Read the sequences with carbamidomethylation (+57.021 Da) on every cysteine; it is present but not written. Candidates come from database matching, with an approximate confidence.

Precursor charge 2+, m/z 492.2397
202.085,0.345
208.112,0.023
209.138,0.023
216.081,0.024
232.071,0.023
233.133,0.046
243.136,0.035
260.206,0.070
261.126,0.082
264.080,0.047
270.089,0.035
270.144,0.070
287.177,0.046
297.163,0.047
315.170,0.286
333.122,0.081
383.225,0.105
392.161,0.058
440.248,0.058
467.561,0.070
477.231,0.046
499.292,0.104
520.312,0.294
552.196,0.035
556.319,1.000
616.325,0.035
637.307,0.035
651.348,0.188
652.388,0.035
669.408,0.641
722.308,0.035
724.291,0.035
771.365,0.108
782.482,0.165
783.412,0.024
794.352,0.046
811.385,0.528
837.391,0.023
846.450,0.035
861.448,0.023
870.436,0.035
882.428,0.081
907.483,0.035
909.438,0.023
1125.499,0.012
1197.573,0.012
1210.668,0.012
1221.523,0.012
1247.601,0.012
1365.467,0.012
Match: TACMPYLK
Probability: 0.99
Chemical formula: C43H70N10O12S2; Calculated mass: 982.4616 Da; Precursor error: +3.3 ppm; Intensity explained: 26%; Bonds covered: 5 of 7; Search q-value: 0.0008; Measured neutral mass: 982.465 Da
Interpreted peaks: 520.312 y4; 651.348 y5; 811.385 y6; 882.428 y7; 333.122 b3; 724.291 b6; 794.352 y6-NH3; 392.161 MPY internal; 552.196 CMPY internal

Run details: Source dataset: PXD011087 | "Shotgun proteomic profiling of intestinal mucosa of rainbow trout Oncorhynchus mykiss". In terms of species, the sample is from Oncorhynchus mykiss. The sample: material: posterior intestinal mucosa; treatment: Yersinia ruckeri biotype 1 (CSF007-82) bath exposure; time: 3 days post exposure; extract: FASP tryptic digest. Proteins were cut into peptides with trypsin. MS instrument: TripleTOF 5600.